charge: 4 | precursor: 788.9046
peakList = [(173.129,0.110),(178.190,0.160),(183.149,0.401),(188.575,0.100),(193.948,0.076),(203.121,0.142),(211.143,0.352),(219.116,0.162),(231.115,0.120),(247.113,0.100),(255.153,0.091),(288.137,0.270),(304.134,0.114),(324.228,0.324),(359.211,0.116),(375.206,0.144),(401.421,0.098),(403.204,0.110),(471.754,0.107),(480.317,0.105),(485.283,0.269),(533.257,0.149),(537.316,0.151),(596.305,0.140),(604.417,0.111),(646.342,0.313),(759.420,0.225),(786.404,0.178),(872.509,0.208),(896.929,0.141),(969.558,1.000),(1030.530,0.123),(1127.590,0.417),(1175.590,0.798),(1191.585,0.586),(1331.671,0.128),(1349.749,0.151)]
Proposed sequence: GVPIIFADELDDSKPPPSSSMPLILQEEK
Reliability: 0.60
Alternatives: anything else (prob. 0.40)
Marked peaks:
- y8, 969.558
- internal-PII, 324.228
- y5, 646.342
- y8^2+, 485.283
- y6, 759.420
- y7, 872.509
- y4, 533.257
- b5, 480.317

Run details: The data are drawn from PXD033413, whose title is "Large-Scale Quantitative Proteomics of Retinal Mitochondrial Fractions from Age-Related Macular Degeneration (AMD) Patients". The sample under study is from Homo sapiens. Sample details: material: retinal pigment epithelium, organelle-enriched fraction; clinical group: early AMD (Minnesota Grading System stage 2). Protein digestion was performed with trypsin. Spectra were acquired on Orbitrap Fusion Lumos.